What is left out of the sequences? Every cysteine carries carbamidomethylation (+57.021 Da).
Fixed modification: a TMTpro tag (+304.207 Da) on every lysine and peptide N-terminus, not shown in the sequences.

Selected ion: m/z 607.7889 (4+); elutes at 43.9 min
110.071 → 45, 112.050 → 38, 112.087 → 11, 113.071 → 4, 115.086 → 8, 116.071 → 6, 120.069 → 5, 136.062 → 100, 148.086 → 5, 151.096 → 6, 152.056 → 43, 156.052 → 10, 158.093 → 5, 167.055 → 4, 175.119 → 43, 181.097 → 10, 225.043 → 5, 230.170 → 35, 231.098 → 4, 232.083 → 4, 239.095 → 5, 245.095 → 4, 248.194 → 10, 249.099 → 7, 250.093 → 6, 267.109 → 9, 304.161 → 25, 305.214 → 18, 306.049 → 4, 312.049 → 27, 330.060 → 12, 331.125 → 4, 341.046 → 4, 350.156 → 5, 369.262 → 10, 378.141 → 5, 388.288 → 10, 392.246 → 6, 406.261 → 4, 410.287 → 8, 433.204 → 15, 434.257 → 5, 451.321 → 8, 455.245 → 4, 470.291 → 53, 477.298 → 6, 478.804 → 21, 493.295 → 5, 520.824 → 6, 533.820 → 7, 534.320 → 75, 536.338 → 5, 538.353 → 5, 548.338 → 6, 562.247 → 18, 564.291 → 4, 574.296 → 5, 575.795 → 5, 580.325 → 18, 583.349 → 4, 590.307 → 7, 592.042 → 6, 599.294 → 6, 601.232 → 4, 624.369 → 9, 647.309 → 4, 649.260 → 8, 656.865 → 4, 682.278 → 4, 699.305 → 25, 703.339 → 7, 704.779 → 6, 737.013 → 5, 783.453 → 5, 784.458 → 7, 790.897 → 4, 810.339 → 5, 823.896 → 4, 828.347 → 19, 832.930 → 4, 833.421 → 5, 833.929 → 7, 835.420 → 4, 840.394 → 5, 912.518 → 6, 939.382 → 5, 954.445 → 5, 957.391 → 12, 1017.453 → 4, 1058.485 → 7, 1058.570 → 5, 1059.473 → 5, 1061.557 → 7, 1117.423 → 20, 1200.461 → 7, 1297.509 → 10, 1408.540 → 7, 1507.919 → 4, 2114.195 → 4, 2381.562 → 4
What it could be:
#1 KSDQPM[+15.9949]CEEHEEER (confidence 0.99)
Mods: oxidation on M6
Formula: C86[13C]14H160N24[15N]4O37S2
Precursor mass error: -1.1 ppm
Backbone bonds with an ion: 11 of 13
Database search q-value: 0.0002
Protein match: Tripartite motif-containing protein 55 (TRIM55, Q9BYV6)
Measured neutral mass: 2427.126 Da
Residues whose order the peaks leave open: S2-D3, P5-M6
Matched peaks:
534.320: b4^2
470.291: b3^2
110.071: imm H
175.119: y1
304.161: y2
699.305: y5
1117.423: y8
828.347: y6
305.214: whole tag
562.247: y4
433.204: y3
957.391: y7
112.087: imm R-NH3
369.262: b1^2
1297.509: y10-CH4SO
1200.461: y9-CH4SO
350.156: y5^2
158.093: y1-NH3
810.339: y6-H2O
939.382: y7-H2O
331.125: int(SDQ)
682.278: y5-NH3

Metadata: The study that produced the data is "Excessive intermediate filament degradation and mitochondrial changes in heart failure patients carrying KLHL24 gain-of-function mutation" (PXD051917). The specimen is from Homo sapiens. The proteins had been digested by trypsin. Spectra from Orbitrap Exploris 480, fragmentation method HCD.